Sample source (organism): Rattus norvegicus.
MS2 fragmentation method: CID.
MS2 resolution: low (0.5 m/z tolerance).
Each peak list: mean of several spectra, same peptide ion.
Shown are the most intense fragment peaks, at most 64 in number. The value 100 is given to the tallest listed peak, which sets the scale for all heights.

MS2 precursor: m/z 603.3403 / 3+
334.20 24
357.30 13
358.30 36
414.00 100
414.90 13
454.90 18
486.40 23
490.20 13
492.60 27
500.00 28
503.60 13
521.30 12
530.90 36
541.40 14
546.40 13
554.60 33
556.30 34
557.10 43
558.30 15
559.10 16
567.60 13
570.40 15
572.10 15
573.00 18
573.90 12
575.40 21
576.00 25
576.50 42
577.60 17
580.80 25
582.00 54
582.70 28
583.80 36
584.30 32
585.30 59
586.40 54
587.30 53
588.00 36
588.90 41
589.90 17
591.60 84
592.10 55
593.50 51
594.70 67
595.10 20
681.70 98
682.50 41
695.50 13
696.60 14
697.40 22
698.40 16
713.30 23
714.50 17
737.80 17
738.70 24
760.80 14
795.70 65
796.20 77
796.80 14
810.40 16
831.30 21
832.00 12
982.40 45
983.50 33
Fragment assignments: 334.20 (b3), 357.30 (y6 2+), 358.30 (y3), 486.40 (y4), 500.00 (y9 2+), 530.90 (y14 3+), 554.60 (y15 3+ or b15 3+), 556.30 (y10 2+), 584.30 (b5), 681.70 (y12 2+), 697.40 (b6), 713.30 (y6), 737.80 (y13 2+), 795.70 (y14 2+), 810.40 (b7), 831.30 (y15 2+ or b15 2+), 982.40 (b9), 983.50 (b9 13C)
Best candidate: FADIHIIGDINIKPNK [near certain]
Formula: C83H134N22O23; Calculated mass: 1806.9992 Da; Matched intensity: 30%; Cleavages seen: 10 of 15